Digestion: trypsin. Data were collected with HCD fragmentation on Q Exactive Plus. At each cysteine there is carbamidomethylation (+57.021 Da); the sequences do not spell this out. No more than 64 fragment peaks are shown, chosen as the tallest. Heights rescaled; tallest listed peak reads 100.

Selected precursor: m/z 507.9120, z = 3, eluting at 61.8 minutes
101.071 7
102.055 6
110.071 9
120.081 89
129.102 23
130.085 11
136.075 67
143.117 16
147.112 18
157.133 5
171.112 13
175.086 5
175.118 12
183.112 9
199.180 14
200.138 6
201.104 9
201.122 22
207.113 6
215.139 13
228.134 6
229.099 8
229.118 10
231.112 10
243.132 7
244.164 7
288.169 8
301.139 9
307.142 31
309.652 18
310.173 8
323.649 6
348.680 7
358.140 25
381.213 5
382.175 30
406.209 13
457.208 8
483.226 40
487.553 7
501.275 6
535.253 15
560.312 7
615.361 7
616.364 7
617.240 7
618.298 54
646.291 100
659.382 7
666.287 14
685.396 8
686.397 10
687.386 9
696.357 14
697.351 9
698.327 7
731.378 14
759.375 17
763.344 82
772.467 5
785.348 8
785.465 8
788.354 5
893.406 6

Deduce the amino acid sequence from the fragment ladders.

The precursor sits at m/z 507.9120 with charge 3+, so the neutral mass is 1520.714 Da.

The y series goes from the C-terminus, and its starting value is water plus a proton (19.018):
y1 147.112: +128.094 = K
y2 307.142: +160.030 = C(+57.02)
y3 406.209: +99.067 = V
y4 535.253: +129.044 = E
y5 666.287: +131.034 = M
y6 763.344: +97.057 = P
What remains between the final y ion and the whole peptide (MH+)? 758.38 = a stretch that the mass alone does not identify

The b ladder begins at 1.007 (a proton) and is read from the N-terminus:
b? 483.226: +482.219 = a stretch that the mass alone does not identify
b? 646.291: +163.065 = Y
b? 759.375: +113.084 = L/I

Result: <482.219>YLPMEVCK, incomplete where a mass is shown. L = Leu or Ile.

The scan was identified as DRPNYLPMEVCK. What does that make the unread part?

- DRPN: calculated 482.224, observed 482.219
The peptide's calculated mass is 1520.712 Da.

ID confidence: almost certain
Fragment annotation:
147.112 y1
307.142 y2
406.209 y3
535.253 y4
666.287 y5
763.344 y6
382.175 y6 2+
483.226 b4
646.291 b5
323.649 b5 2+
759.375 b6
129.102 y1-H2O
130.085 y1-NH3
618.298 a5
731.378 a6
201.104 internal-PM-CO
201.122 internal-EV-CO
229.099 internal-PM
229.118 internal-EV
358.140 internal-PME
457.208 internal-PMEV
617.240 internal-PMEVC
102.055 imm E
136.075 imm Y